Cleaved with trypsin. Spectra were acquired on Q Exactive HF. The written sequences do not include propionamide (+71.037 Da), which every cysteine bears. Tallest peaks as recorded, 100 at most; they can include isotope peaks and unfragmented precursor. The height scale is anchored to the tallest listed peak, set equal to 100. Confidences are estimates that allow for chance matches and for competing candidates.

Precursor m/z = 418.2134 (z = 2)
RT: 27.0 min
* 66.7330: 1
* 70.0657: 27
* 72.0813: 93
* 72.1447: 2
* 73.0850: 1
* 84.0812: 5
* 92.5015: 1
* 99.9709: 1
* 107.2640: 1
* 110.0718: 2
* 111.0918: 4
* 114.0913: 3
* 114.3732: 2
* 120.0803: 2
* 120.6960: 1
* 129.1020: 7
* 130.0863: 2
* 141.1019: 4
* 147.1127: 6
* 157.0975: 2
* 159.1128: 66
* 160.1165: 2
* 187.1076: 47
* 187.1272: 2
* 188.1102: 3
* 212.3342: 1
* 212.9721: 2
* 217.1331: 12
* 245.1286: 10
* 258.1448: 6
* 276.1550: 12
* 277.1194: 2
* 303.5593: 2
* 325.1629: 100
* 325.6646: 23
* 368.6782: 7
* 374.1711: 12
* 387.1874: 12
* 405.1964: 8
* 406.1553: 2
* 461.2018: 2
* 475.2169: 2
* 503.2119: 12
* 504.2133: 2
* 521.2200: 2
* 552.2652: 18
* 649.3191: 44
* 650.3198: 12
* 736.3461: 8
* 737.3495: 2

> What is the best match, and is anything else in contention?
1. VSPFEEK: 0.99

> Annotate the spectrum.
70.0657 = imm(P), 72.0813 = imm(V), 73.0850 = imm(V) isotope, 84.0812 = imm(K-NH3), 120.0803 = imm(F), 129.1020 = y1-H2O, 130.0863 = y1-NH3, 147.1127 = y1, 159.1128 = a2, 160.1165 = a2 isotope, 187.1076 = b2, 188.1102 = b2 isotope, 217.1331 = PF-CO internal, 245.1286 = PF internal, 258.1448 = y2-H2O, 276.1550 = y2, 277.1194 = FE internal, 325.1629 = y5 2+, 325.6646 = y5 2+ isotope, 368.6782 = y6 2+, 374.1711 = PFE internal, 387.1874 = y3-H2O, 405.1964 = y3, 461.2018 = SPFE internal, 503.2119 = PFEE internal, 504.2133 = PFEE internal isotope, 552.2652 = y4, 649.3191 = y5, 650.3198 = y5 isotope, 736.3461 = y6, 737.3495 = y6 isotope

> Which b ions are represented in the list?
b2.

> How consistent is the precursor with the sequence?
A theoretical m/z of 418.2134 puts the error at -0.1 ppm.

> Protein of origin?
Malate dehydrogenase, mitochondrial (MDH2, Q32LG3), residues 308 to 314.

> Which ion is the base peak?
The ion observed at m/z 325.1629 is y5 2+. It represents the last 5 residues (PFEEK), charge 2+.